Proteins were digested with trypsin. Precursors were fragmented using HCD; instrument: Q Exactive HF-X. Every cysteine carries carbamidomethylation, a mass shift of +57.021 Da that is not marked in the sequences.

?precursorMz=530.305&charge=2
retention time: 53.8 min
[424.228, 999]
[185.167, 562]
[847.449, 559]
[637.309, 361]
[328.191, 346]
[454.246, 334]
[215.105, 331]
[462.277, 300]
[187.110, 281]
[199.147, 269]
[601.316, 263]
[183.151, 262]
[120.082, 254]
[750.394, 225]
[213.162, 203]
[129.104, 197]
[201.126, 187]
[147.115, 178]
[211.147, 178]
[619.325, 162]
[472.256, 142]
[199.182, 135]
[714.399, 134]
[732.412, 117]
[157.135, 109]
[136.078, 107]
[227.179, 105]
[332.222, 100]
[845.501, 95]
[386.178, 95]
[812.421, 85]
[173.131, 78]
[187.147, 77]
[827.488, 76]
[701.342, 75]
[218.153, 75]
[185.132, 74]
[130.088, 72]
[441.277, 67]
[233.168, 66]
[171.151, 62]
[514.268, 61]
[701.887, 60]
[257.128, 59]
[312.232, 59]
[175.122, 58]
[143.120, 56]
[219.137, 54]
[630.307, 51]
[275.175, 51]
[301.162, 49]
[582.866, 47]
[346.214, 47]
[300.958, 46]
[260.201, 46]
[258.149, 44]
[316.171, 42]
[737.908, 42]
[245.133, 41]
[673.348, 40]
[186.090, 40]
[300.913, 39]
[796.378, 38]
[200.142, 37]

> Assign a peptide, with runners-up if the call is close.
#1 N[Deamidated]VILPYSPR - 0.95

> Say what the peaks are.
{"y1": 175.12, "y5": 619.33, "y6": 732.41, "y7": 845.50, "b2": 215.11, "b3": 328.19, "b4": 441.28, "y5-H2O": 601.32, "y5-H2O 2+": 301.16, "y6-H2O": 714.40, "y7-H2O": 827.49, "a2": 187.11, "immonium Y": 136.08}

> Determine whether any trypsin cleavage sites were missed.
None present.

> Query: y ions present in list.
y1, y5, y6 and y7.

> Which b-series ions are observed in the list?
b2, b3 and b4.